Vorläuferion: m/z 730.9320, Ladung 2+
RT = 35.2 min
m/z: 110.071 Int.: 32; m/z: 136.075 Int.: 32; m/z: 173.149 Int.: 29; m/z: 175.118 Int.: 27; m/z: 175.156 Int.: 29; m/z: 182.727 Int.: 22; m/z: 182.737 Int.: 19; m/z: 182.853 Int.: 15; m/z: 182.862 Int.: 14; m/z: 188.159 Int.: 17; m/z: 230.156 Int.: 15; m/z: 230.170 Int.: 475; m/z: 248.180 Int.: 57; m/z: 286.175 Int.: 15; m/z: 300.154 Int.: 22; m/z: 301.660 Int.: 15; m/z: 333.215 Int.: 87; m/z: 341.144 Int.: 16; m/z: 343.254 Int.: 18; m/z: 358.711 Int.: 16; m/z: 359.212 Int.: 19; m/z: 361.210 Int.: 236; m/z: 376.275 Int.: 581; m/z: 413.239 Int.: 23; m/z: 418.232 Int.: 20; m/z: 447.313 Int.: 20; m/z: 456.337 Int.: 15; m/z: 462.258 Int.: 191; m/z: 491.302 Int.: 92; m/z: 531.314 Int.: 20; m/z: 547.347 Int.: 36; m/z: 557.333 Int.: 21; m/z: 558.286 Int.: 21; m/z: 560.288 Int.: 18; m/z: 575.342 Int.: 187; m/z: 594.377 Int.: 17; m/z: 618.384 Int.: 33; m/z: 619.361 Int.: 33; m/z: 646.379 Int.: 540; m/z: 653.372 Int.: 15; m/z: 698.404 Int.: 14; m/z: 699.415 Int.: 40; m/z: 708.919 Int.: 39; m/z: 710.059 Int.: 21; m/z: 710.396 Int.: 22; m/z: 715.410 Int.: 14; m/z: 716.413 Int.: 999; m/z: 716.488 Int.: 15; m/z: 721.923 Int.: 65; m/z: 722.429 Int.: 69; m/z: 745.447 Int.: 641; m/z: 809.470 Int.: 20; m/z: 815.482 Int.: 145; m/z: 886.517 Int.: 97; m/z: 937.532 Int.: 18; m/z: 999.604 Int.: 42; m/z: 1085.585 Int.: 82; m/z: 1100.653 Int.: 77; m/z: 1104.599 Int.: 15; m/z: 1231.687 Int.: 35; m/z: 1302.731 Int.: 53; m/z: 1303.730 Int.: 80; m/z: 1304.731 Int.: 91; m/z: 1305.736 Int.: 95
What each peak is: 376.275 = y1 +K[+229.1629]; 491.302 = y2 +D; 619.361 = y3 +Q; 716.413 = y4 +P; 358.711 = y4²⁺; 815.482 = y5 +V; 886.517 = y6 +A; 999.604 = y7 +L; 1100.653 = y8 +T; 361.210 = b1 +[+229.1629]-M; 462.258 = b2 +T; 575.342 = b3 +L; 646.379 = b4 +A; 745.447 = b5 +V; 1085.585 = b8 +PQD; 698.404 = y4-H2O; 557.333 = b3-H2O; 333.215 = a1; 547.347 = a3; 618.384 = a4; 721.923 = parent-H2O²⁺; 286.175 = int(TLA); 341.144 = int(PQD); 230.170 = whole tag; 722.429 = parent-H2O²⁺+i
Likeliest peptide: [+229.1629]-MTLAVPQDK[+229.1629]
Match probability: 99%
PTMs: a TMT 6/10/11-plex tag on the N-terminus and a TMT 6/10/11-plex tag on K9
Formula: C59[13C]8H115N13[15N]2O18S
Monoisotopic mass: 1459.8474 Da
Precursor mass error: +1.4 ppm
Matched intensity: 81%
Cleavages seen: 8 of 8
Source protein: Phosphoribosylformylglycinamidine synthase subunit PurL (purL, A0ABX6NF98)
Residues: 555-563
Species: Oceanidesulfovibrio marinus
Precursor neutral mass: 1459.849 Da

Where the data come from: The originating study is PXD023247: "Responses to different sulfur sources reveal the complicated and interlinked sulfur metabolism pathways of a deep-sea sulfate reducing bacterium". Organism(s): Oceanidesulfovibrio marinus. Recorded for this sample: run type: fraction series; strain: CS1; material: cells. Peptides were generated by digestion with trypsin. Mass spectrometer: Q Exactive Plus. Fragmentation method: HCD.